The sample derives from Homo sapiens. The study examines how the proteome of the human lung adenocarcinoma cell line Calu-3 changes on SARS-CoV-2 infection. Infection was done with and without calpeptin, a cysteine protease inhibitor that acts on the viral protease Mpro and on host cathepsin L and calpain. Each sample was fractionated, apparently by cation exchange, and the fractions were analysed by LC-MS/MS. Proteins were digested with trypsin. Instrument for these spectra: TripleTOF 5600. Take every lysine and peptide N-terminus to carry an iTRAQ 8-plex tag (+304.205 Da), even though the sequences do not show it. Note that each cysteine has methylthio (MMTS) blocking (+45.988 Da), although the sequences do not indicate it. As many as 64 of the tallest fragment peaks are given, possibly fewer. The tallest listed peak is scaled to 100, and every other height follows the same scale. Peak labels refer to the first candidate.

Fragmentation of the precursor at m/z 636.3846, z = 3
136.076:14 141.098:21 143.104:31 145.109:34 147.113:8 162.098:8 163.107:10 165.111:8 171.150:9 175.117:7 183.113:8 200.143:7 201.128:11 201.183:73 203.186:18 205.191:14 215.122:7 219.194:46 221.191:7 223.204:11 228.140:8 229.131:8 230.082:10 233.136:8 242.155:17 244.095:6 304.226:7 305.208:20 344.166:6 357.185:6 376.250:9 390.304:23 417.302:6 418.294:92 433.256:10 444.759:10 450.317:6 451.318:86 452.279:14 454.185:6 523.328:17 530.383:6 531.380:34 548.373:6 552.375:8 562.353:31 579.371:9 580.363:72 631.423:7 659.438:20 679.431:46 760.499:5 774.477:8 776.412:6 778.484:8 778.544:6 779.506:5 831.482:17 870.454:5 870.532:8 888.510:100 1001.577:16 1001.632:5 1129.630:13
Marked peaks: {"451.318": "y1 +K", "580.363": "y2 +E", "679.431": "y3 +V", "778.484": "y4 +V", "418.294": "b1 +I", "531.380": "b2 +L", "659.438": "b3 +Q", "774.477": "b4 +D", "831.482": "b5 +G", "888.510": "b6 +G", "1001.577": "b7 +L", "1129.630": "b8 +Q", "562.353": "y2-18", "760.499": "y4-18", "1001.632": "y6-18", "390.304": "a1", "244.095": "internal QD"}
Putative IDs:
1. ILQDGGLQVVEK | very strong, 99%
Elemental formula: C71[13C]14H147N21[15N]2O25; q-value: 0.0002; Protein: D-3-phosphoglycerate dehydrogenase (PHGDH, O43175); Neutral mass: 1906.132 Da